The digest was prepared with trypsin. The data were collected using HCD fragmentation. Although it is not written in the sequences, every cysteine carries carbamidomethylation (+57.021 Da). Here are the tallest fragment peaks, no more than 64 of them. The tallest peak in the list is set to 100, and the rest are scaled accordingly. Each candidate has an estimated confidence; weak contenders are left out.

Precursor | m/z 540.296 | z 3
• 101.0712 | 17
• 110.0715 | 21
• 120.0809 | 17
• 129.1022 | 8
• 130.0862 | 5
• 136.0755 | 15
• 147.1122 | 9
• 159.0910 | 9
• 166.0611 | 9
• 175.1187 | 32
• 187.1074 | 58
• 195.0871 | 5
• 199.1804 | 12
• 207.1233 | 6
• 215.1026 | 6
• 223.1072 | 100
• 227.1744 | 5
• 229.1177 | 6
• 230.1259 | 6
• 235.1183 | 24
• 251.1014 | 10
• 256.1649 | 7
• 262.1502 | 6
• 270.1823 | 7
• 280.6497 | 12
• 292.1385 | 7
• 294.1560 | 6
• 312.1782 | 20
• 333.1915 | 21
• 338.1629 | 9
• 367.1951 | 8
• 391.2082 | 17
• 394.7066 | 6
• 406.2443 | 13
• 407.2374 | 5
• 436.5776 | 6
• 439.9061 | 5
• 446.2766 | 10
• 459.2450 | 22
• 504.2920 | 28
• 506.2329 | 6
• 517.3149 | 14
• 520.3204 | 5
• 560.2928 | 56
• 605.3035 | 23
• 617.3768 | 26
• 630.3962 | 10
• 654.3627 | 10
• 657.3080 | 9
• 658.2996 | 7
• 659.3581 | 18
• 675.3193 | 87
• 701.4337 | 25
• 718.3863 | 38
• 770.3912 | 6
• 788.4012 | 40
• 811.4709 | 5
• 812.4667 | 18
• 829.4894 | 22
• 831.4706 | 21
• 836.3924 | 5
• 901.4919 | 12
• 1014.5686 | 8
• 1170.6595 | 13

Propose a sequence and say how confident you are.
{"DVPHGVLLLDTFHR": 0.99}

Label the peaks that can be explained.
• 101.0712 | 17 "unknown"
• 110.0715 | 21 "immonium H"
• 120.0809 | 17 "immonium F"
• 129.1022 | 8 "unknown"
• 130.0862 | 5 "unknown"
• 136.0755 | 15 "unknown"
• 147.1122 | 9 "unknown"
• 159.0910 | 9 "unknown"
• 166.0611 | 9 "unknown"
• 175.1187 | 32 "y1"
• 187.1074 | 58 "a2"
• 195.0871 | 5 "internal HG"
• 199.1804 | 12 "internal LL-CO"
• 207.1233 | 6 "internal PH-CO"
• 215.1026 | 6 "b2"
• 223.1072 | 100 "unknown"
• 227.1744 | 5 "internal LL"
• 229.1177 | 6 "internal LD"
• 230.1259 | 6 "y3++"
• 235.1183 | 24 "internal PH"
• 251.1014 | 10 "unknown"
• 256.1649 | 7 "unknown"
• 262.1502 | 6 "unknown"
• 270.1823 | 7 "internal GVL"
• 280.6497 | 12 "y4++"
• 292.1385 | 7 "internal PHG"
• 294.1560 | 6 "internal HGV"
• 312.1782 | 20 "y2"
• 333.1915 | 21 "unknown"
• 338.1629 | 9 "y5++"
• 367.1951 | 8 "unknown"
• 391.2082 | 17 "internal VPHG"
• 394.7066 | 6 "y6++"
• 406.2443 | 13 "unknown"
• 407.2374 | 5 "b8-H2O++"
• 436.5776 | 6 "y11+++"
• 439.9061 | 5 "unknown"
• 446.2766 | 10 "unknown"
• 459.2450 | 22 "y3"
• 504.2920 | 28 "internal PHGVL"
• 506.2329 | 6 "b5"
• 517.3149 | 14 "unknown"
• 520.3204 | 5 "unknown"
• 560.2928 | 56 "y4"
• 605.3035 | 23 "b6"
• 617.3768 | 26 "internal PHGVLL"
• 630.3962 | 10 "unknown"
• 654.3627 | 10 "unknown"
• 657.3080 | 9 "y5-H2O"
• 658.2996 | 7 "unknown"
• 659.3581 | 18 "unknown"
• 675.3193 | 87 "y5"
• 701.4337 | 25 "unknown"
• 718.3863 | 38 "b7"
• 770.3912 | 6 "y6-H2O"
• 788.4012 | 40 "y6"
• 811.4709 | 5 "unknown"
• 812.4667 | 18 "unknown"
• 829.4894 | 22 "unknown"
• 831.4706 | 21 "b8"
• 836.3924 | 5 "unknown"
• 901.4919 | 12 "y7"
• 1014.5686 | 8 "y8"
• 1170.6595 | 13 "y10"